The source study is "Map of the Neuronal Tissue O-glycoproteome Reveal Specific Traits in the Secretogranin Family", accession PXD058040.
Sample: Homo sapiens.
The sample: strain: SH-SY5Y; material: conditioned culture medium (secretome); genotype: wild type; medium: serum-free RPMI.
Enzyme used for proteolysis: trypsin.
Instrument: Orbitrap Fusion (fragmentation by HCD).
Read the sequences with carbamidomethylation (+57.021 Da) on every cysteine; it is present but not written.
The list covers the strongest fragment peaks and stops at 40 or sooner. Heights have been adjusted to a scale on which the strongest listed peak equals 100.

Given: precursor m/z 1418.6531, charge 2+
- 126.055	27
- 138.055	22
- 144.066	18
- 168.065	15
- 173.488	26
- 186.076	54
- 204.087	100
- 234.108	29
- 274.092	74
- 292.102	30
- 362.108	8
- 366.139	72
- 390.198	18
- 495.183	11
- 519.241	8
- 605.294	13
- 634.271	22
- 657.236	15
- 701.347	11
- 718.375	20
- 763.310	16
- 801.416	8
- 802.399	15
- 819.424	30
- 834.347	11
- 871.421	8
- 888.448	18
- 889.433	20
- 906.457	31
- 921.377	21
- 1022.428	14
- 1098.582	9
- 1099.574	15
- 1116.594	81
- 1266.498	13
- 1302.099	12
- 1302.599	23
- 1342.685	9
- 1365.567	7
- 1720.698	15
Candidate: VLDNYLTSPLPEEVDETSAEDEGVSQ, firm, 99%
Modified residues: none
Mass error: +3.3 ppm
Share of listed intensity explained: 47%
Protein: Chloride intracellular channel protein 1 (CLIC1, O00299)
Protein's organism: Homo sapiens
Observed mass: 2835.292 Da
Order not shown by the fragments: V1-Y5, P9-L10, P11-E12, D15-E16, G23-V24, S25-Q26
Fragment annotation: 1116.594 is b10, 906.457 is b8, 819.424 is b7, 234.108 is y2, 634.271 is y6, 921.377 is y9, 718.375 is b6, 889.433 is b8-NH3, 390.198 is y4, 888.448 is b8-H2O, 763.310 is y7, 802.399 is b7-NH3, 1720.698 is y16, 1099.574 is b10-NH3, 1022.428 is y10, 605.294 is b5, 1266.498 is y12, 701.347 is b6-NH3, 834.347 is y8, 1098.582 is b10-H2O, 1342.685 is b12, 801.416 is b7-H2O, 519.241 is y5, 1365.567 is y13